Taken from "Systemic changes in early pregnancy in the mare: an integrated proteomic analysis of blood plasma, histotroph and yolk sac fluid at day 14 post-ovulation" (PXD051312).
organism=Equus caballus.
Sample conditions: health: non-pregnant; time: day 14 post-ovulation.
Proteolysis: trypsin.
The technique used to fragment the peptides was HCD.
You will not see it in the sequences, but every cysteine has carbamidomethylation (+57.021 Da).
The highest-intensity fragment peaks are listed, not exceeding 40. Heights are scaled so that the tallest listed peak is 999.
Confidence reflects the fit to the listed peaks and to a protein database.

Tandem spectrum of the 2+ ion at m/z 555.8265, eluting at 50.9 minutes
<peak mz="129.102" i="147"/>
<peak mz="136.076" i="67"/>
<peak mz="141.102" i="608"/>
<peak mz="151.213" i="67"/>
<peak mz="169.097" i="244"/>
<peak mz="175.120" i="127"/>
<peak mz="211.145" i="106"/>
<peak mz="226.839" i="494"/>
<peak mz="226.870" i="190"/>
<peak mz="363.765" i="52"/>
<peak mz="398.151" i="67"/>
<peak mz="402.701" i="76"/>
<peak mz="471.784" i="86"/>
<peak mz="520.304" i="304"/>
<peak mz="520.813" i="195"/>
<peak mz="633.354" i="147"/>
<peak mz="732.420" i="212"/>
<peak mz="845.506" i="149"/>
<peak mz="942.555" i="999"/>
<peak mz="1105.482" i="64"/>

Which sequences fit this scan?
  APPLVACVKR (99%)

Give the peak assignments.
141.102 a2+ | 169.097 b2+ | 175.120 y1+ | 211.145 int(PL) | 471.784 y8++ | 520.304 y9++ | 633.354 y5+ | 732.420 y6+ | 845.506 y7+ | 942.555 y8+